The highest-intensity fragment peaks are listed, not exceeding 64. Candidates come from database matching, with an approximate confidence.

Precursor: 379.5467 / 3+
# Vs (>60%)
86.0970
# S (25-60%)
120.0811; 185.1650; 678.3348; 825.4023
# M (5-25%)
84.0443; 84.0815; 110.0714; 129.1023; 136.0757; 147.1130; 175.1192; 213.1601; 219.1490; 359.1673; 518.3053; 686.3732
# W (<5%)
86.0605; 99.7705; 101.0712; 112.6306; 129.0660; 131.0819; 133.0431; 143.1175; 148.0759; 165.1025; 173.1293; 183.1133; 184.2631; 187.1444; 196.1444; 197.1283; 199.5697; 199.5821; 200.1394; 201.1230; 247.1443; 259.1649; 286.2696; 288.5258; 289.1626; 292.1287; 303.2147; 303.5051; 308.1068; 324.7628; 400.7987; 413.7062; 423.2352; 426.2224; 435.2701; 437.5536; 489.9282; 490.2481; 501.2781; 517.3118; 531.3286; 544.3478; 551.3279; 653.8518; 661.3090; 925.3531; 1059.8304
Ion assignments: 175.1192 = y1 +R, 303.2147 = y2 +K, 518.3053 = y4 +NT, 678.3348 = y5 +C(+57.02), 825.4023 = y6 +F, 213.1601 = b2 +VL, 501.2781 = y4-17, 661.3090 = y5-17, 185.1650 = a2, 219.1490 = VF-28 internal, 247.1443 = VF internal, 308.1068 = FC(+57.02) internal, 84.0815 = immonium K-17, 86.0970 = immonium L/I, 120.0811 = immonium F, 133.0431 = immonium C(cam)
Assignment: VLVFC(+57.02)NTKR
Chance of being right: 0.99
Formula: C50H85N15O13S
Monoisotopic mass: 1135.6172 Da
Mass error: +0.9 ppm
Share of listed intensity explained: 67%
Backbone bonds with an ion: 6 of 8
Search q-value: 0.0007
Neutral mass: 1135.618 Da
Residues the ladder does not order: V1-L2, N6-T7

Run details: The sample was sourced from Schistosoma mansoni. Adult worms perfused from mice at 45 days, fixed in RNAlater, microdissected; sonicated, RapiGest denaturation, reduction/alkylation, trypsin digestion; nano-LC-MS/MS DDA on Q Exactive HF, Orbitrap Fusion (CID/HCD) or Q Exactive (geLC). The peptides result from digestion with trypsin.